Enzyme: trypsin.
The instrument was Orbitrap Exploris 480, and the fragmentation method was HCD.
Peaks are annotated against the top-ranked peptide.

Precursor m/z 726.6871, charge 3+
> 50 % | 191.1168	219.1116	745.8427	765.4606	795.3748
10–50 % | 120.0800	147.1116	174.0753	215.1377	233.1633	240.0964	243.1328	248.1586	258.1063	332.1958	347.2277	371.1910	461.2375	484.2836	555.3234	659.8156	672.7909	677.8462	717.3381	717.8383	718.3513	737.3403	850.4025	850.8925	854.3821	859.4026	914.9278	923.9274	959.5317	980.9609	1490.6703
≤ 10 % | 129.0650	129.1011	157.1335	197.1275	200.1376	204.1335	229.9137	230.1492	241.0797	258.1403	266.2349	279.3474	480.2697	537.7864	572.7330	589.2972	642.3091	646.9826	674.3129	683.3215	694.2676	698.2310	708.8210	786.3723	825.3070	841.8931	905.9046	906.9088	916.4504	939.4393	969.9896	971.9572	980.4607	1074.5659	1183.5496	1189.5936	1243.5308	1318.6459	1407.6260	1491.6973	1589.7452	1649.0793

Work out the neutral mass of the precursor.
2177.039 Da, i.e. (m/z − 1.00728) × 3.

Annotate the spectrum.
745.8427: y14++
219.1116: b2
191.1168: a2
765.4606: y7
795.3748: y15++
850.8925: y16-NH3++
120.0800: immonium F
923.9274: y17++
243.1328: IE internal
332.1958: b3
914.9278: y17-H2O++
248.1586: y2
371.1910: IEQ internal
659.8156: y12++
850.4025: y16-H2O++
980.9609: y18++ isotope
555.3234: y5
258.1063: EQ internal
147.1116: y1
959.5317: y9
717.3381: y13++
240.0964: EQ-H2O internal
1490.6703: y14
347.2277: y3
461.2375: b4
484.2836: y4
215.1377: IE-CO internal
737.3403: y14-NH3++
859.4026: y16++
230.1492: y2-H2O
129.1011: y1-H2O
786.3723: y15-H2O++
1189.5936: y11
1074.5659: y10
980.4607: y18++
480.2697: y9++
537.7864: y10++
1589.7452: y15
708.8210: y13-NH3++
971.9572: y18-NH3++
1318.6459: y12
589.2972: b5

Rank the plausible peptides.
1. AFIEQVGDEDDGHPIAHVTK (high, 99%)

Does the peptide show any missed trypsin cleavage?
None were missed.